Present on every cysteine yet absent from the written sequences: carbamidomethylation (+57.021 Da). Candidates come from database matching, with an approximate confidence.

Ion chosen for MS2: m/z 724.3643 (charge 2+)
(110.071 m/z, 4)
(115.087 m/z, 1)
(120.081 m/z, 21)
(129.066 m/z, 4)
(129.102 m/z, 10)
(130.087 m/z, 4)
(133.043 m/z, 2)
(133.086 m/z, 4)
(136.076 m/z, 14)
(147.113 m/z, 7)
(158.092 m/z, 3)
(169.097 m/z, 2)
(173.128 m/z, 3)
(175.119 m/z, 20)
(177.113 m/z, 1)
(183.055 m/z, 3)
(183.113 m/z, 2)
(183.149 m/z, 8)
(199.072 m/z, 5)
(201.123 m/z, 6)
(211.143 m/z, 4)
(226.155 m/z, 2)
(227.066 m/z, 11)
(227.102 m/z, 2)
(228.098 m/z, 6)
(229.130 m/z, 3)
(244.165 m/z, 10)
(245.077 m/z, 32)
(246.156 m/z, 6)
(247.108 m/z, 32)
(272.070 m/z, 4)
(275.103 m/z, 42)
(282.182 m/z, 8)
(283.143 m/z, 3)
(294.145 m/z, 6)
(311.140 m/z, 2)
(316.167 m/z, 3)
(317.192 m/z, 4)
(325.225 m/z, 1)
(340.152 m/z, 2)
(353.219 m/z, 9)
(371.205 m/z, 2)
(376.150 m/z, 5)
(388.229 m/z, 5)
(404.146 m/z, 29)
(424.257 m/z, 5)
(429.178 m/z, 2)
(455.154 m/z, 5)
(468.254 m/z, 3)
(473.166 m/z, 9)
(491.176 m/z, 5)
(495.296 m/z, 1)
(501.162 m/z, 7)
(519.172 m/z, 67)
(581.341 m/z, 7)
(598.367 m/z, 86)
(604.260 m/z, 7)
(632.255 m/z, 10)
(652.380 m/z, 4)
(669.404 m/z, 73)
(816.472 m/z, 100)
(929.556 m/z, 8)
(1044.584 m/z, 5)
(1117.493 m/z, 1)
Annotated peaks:
y1+ 175.119
y2+ 246.156
y3+ 317.192
y4+ 388.229
y6+ 598.367
y7+ 669.404
y8+ 816.472
y9+ 929.556
y10+ 1044.584
b2+ 275.103
b3+ 404.146
b4+ 519.172
b5+ 632.255
y1-NH3+ 158.092
y2-NH3+ 229.130
y4-NH3+ 371.205
y6-NH3+ 581.341
y7-NH3+ 652.380
b4-H2O+ 501.162
a2+ 247.108
a3+ 376.150
a4+ 491.176
a5+ 604.260
internal-AP 169.097
internal-PI-CO 183.149
internal-PI 211.143
internal-ED-H2O 227.066
internal-ED 245.077
internal-API 282.182
internal-FAP 316.167
internal-APIA 353.219
internal-PIAAA 424.257
immonium F 120.081
immonium Y 136.076
Suggested sequence: [-17.0265]-QYEDLFAPIAAAR 99%
Molecular formula: C67H98N16O20
Calculated mass: 1446.7143 Da
Precursor neutral mass: 1446.714 Da

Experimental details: Organisms in this study: Spodoptera frugiperda and Trichoplusia ni. Experimental condition: strain: Sf21; material: cells; extract: tryptic peptides, high pH reversed-phase prefractionated; method: MaxQuant Andromeda peak list, HCD FTMS. Enzyme: trypsin. Fragment m/z values are singly charged equivalents where a charge could be assigned, and as recorded otherwise.